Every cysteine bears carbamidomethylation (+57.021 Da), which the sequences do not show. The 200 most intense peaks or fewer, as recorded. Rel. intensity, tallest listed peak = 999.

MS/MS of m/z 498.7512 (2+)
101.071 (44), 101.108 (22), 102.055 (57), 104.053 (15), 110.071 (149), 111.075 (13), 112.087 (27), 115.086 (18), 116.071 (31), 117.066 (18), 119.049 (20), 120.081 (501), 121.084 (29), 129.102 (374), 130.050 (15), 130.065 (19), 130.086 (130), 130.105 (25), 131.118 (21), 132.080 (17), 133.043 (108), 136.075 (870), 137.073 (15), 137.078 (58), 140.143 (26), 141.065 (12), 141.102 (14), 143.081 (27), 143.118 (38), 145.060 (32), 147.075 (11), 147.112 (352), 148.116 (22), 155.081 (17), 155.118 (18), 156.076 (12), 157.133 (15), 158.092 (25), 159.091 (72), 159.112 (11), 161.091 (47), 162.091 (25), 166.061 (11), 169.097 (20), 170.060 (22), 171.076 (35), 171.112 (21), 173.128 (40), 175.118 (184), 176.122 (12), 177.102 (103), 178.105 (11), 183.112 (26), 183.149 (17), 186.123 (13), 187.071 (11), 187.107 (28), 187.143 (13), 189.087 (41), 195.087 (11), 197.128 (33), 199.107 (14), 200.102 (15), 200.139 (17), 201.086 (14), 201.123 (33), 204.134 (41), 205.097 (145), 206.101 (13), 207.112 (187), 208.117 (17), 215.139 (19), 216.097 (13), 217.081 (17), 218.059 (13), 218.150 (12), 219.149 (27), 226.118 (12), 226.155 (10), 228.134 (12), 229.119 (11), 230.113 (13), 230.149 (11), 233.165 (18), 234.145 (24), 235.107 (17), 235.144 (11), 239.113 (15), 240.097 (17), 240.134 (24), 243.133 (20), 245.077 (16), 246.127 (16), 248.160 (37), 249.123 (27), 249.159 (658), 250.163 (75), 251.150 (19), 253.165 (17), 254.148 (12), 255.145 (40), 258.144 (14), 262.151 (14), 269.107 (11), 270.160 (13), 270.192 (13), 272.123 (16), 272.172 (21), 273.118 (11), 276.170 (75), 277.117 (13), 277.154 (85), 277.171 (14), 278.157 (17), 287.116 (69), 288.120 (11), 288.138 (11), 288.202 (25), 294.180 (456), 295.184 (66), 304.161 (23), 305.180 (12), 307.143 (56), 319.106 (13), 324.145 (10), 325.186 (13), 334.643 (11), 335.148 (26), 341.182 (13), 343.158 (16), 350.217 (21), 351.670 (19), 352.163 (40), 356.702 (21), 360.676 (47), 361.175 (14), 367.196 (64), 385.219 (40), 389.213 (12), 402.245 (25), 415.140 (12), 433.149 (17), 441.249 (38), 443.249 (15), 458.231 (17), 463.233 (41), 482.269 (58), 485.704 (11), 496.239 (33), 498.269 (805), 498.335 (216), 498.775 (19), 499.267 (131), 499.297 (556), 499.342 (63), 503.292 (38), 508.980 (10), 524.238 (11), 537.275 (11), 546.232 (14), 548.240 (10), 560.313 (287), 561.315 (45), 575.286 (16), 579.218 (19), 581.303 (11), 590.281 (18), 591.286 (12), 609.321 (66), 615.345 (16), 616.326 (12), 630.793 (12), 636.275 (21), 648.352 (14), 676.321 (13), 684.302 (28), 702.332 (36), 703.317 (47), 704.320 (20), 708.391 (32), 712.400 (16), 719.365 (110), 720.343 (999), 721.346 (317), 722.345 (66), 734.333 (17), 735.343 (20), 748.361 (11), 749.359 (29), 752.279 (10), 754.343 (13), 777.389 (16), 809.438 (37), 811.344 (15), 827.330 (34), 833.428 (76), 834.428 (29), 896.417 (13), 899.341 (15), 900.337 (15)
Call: YICGTNIR 99%
Modifications: only the fixed ones; Chemical formula: C42H69N13O13S; Calculated mass: 995.4859 Da; Precursor error: +2.0 ppm; Explained intensity: 37%; Cleavages seen: 7 of 7; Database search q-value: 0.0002; Source protein: Serine/arginine-rich splicing factor 7-like (LOC116302679, A0A6P8IND4); Protein positions: 62-69; Neutral mass: 995.488 Da
Fragment annotation:
ion	m/z
y1+	175.118
y2+	288.202
y3+	402.245
y4+	503.292
y5+	560.313
y6+	720.343
y6++	360.676
y7+	833.428
b2+	277.154
y1-NH3+	158.092
y2-H2O+	270.192
y3-NH3+	385.219
y6-H2O+	702.332
y6-NH3+	703.317
y6-H2O++	351.670
y6-NH3++	352.163
a2+	249.159
internal-NI-CO	200.139
internal-TN	216.097
internal-CG	218.059
internal-NI	228.134
internal-GTN	273.118
internal-CGT	319.106
internal-CGTN	433.149
immonium R-NH3	112.087
immonium C(cam)	133.043
immonium Y	136.075
immonium Y isotope	137.078
y1+ isotope	176.122
a2+ isotope	250.163
b2+ isotope	278.157
y6++ isotope	361.175
y5+ isotope	561.315
y6-NH3+ isotope	704.320
y6+ isotope	721.346
y6+ 2nd isotope	722.345
y7+ isotope	834.428

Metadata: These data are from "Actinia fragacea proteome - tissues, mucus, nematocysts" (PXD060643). In terms of species, the sample is from Actinia fragacea. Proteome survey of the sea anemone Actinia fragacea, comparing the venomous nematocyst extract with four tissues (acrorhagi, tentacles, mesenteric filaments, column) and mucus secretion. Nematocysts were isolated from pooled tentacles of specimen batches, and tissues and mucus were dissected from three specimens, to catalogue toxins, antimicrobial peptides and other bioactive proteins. The sample: material: nematocysts; extract: SDT buffer protein extract, trypsin digest. The digestion used trypsin. Data acquired on Q Exactive HF.